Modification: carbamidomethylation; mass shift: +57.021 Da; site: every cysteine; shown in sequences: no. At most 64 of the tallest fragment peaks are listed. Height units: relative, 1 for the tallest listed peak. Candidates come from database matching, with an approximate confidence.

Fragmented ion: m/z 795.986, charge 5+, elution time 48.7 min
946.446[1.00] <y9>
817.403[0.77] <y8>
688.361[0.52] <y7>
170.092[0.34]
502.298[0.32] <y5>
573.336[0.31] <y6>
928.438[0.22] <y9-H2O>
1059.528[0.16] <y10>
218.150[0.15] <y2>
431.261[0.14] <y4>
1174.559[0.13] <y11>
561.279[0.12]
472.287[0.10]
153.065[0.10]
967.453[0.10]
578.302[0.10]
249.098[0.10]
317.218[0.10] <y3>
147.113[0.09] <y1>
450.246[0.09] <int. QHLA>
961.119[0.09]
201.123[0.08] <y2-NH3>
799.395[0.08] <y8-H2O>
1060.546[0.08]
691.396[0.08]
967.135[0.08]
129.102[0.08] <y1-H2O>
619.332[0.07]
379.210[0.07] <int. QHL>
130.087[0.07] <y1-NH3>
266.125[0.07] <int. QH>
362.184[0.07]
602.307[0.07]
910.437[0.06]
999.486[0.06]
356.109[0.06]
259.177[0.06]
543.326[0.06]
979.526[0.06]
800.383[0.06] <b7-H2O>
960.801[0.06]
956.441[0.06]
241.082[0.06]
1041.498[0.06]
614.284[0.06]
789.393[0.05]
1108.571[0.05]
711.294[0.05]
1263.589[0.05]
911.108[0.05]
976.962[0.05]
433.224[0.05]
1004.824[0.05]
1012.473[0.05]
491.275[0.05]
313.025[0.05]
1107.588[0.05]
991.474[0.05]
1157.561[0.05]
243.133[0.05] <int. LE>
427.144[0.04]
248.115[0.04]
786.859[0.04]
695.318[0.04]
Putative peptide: GMMKNKQDSLQEYLERQHLAQLCDIEEDAANVAK
Reliability: 90%
PTMs: only the fixed ones
Elemental formula: C166H271N49O58S3
Calculated monoisotopic mass: 3974.8925 Da
Explained intensity: 60%
From protein: Thioredoxin domain-containing protein 3 (NME8, Q8N427)
Position in protein: 265-298
Species: Homo sapiens
Measured neutral mass: 3974.894 Da
Order not fixed by the main ion series: G1-C23

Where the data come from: The sample comes from Homo sapiens. Fragmentation technique: HCD.